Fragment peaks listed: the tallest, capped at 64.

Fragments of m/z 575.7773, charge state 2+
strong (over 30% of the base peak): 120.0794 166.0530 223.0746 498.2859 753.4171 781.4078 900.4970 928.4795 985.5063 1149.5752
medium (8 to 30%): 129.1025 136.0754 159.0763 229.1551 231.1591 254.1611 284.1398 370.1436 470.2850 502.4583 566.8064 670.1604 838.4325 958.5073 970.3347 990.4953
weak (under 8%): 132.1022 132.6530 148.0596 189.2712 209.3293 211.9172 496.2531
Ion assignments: 166.0530: y1 | 223.0746: y2 | 370.1436: y3 | 254.1611: b2 | 498.2859: b4 | 781.4078: b6 | 928.4795: b7 | 985.5063: b8 | 159.0763: y2-64 | 470.2850: a4 | 753.4171: a6 | 284.1398: internal PW | 120.0794: imm. F
Best hit: RPPFPWFGM[+15.9949]
Match probability: 99%
Mass error: -2.5 ppm
Intensity explained: 59%
Cleavages seen: 5 of 8
Protein: Pantothenate kinase 1 (PANK1, Q8TE04)
Position in protein: 233-241

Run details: Taxonomy: Homo sapiens. Cryomilled cell lysis, HLA-I immunoaffinity purification with W6/32, acid elution, RP-HPLC fractionation pooled into 9 pools, iRT peptides spiked; DDA LC-MS/MS on Q Exactive Plus. Conditions of this sample: strain: C1R.B*07:02; material: B-lymphoblastoid cells; genotype: transfected with HLA-B*07:02; treatment: uninfected; extract: HLA class I peptides immunopurified with W6/32 antibody; fraction: pool 6. The samples were not digested with a protease.